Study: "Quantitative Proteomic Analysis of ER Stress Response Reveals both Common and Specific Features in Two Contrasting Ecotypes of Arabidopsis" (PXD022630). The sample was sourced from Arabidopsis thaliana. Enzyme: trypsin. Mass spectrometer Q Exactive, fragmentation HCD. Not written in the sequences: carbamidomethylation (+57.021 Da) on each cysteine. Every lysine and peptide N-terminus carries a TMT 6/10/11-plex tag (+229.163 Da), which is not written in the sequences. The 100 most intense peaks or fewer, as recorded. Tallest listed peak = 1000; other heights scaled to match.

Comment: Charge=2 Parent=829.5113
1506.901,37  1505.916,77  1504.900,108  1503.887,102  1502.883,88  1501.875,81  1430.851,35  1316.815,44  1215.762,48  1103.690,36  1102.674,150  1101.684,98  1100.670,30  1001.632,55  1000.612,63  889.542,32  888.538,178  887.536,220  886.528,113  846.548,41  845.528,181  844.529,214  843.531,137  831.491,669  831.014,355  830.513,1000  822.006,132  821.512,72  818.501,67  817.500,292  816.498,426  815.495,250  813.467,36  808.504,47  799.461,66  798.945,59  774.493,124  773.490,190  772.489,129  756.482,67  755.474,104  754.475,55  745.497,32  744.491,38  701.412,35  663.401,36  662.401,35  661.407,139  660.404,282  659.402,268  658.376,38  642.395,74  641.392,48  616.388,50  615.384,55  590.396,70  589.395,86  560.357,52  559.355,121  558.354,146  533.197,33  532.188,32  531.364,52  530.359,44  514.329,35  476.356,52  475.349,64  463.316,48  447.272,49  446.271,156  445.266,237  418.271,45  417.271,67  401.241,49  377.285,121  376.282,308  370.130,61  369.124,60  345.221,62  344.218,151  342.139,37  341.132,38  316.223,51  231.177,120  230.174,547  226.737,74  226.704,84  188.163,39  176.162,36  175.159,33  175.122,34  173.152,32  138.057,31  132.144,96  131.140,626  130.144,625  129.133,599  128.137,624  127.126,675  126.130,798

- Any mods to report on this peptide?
  The answer is no.

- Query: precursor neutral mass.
  Mass (neutral) 1657.008 Da, computed as (m/z − 1.00728) × 2.

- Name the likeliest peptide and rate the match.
  NTITIAPENVK (confidence 0.99)

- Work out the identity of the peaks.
  126.130 = tag reporter, 127.126 = tag reporter, 131.140 = tag reporter, 130.144 = tag reporter, 128.137 = tag reporter, 129.133 = tag reporter, 230.174 = cleaved tag, 376.282 = y1+, 659.402 = b4+, 815.495 = y5+, 445.266 = b2+, 344.218 = b1+, 558.354 = b3+, 843.531 = b6+, 772.489 = b5+, 377.285 = y1+ 13C, 231.177 = cleaved tag 13C, 886.528 = y6+, 132.144 = tag reporter 13C, 589.395 = y3+, 417.271 = a2+, 475.349 = y2+, 345.221 = b1+ 13C, 754.475 = b5-H2O+, 316.223 = a1+, 641.392 = b4-H2O+, 530.359 = a3+, 744.491 = a5+, 701.412 = y4-NH3+, 745.497 = a5+ 13C, 1100.670 = y8+

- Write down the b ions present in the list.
  b1, b2, b3, b4, b5 and b6.

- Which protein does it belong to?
  Lectin-like protein LEC (LEC, Q9LJR2), residues 216 to 226; it is shared, with other genes numbering 1.

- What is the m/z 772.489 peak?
  The signal at m/z 772.489 is annotated b5+: the first 5 residues (NTITI), charge 1+.

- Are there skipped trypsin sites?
  No, none.